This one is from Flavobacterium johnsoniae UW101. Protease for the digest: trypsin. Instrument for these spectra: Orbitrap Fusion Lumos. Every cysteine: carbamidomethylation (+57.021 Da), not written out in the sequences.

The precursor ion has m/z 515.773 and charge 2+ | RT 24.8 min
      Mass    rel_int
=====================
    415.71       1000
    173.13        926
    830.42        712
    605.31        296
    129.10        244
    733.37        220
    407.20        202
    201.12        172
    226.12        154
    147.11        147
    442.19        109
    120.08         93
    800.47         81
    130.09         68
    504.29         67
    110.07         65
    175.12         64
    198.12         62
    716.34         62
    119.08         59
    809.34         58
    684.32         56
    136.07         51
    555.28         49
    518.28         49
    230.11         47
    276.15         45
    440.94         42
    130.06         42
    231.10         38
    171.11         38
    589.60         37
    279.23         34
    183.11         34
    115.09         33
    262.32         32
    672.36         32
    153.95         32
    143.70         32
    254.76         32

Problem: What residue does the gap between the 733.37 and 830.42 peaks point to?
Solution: Gap: 97.05 | Match: proline (P) | Residue mass: 97.05

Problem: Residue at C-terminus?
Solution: K (lysine).

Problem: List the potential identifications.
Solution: SIPQSEIEK
Estimated confidence: almost certain
Alternative assignments: none in contention

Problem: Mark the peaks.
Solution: 415.71 = y7++ | 173.13 = a2 | 830.42 = y7 | 605.31 = y5 | 129.10 = y1-H2O | 733.37 = y6 | 407.20 = y7-NH3++ | 201.12 = b2 | 226.12 = int(PQ) | 147.11 = y1 | 442.19 = int(PQSE) | 130.09 = y1-NH3 | 198.12 = int(PQ-CO) | 716.34 = y6-NH3 | 684.32 = int(PQSEIE) | 555.28 = int(PQSEI) | 518.28 = y4 | 276.15 = y2 | 183.11 = b2-H2O

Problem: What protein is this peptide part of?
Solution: Permease YjgP/YjgQ family protein (Fjoh_2110, A5FI33), residues 302 to 310.

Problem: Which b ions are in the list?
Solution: b2.

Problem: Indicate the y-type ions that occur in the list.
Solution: y1, y2, y4, y5, y6 and y7.